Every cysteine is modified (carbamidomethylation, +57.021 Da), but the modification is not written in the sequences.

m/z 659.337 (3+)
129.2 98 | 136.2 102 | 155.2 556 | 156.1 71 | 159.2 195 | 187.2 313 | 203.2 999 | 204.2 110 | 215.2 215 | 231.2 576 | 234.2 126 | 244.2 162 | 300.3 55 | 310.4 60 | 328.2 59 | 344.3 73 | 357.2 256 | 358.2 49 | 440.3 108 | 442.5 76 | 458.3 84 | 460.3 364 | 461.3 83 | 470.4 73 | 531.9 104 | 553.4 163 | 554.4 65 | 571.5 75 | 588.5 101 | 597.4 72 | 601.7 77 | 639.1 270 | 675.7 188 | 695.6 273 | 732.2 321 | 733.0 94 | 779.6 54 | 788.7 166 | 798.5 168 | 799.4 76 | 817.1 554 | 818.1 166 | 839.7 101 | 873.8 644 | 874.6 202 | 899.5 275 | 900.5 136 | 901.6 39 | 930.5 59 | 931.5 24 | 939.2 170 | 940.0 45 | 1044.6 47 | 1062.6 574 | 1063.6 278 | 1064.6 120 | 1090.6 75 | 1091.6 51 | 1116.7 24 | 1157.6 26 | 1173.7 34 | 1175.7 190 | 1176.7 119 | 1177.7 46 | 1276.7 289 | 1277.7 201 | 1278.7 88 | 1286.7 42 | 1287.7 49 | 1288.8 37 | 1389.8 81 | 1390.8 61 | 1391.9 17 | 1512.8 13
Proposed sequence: VMLGWLTIYTSNHPESK
Conf.: 99%
Modifications: none | Molecular formula: C90H138N22O26S | Matched intensity: 63% | Backbone bonds with an ion: 13 of 16 | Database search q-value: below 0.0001 | Observed mass: 1974.989 Da | Order not fixed by the main ion series: S11-N12, P14-E15, S16-K17
What each peak is: 234.2 = y2; 460.3 = y4; 597.4 = y5; 798.5 = y7; 899.5 = y8; 1062.6 = y9; 531.9 = y9(2+); 1175.7 = y10; 588.5 = y10(2+); 1276.7 = y11; 639.1 = y11(2+); 1389.8 = y12; 695.6 = y12(2+); 788.7 = y13(2+); 817.1 = y14(2+); 873.8 = y15(2+); 939.2 = y16(2+); 231.2 = b2; 344.3 = b3; 129.2 = y1-H2O; 1044.6 = y9-H2O; 1157.6 = y10-H2O; 779.6 = y13-H2O(2+); 203.2 = a2; 136.2 = imm Y; 159.2 = imm W; 461.3 = y4 iso1; 799.4 = y7 iso1; 900.5 = y8 iso1; 1063.6 = y9 iso1; 1176.7 = y10 iso1; 1277.7 = y11 iso1; 1390.8 = y12 iso1

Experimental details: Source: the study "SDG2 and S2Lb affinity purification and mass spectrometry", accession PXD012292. Organism(s): Arabidopsis thaliana. Conditions of this sample: material: seedlings; time: 10 days old. The protease here was trypsin. Mass spectrometer: Orbitrap Fusion. MS2 resolution: low (0.5 m/z tolerance).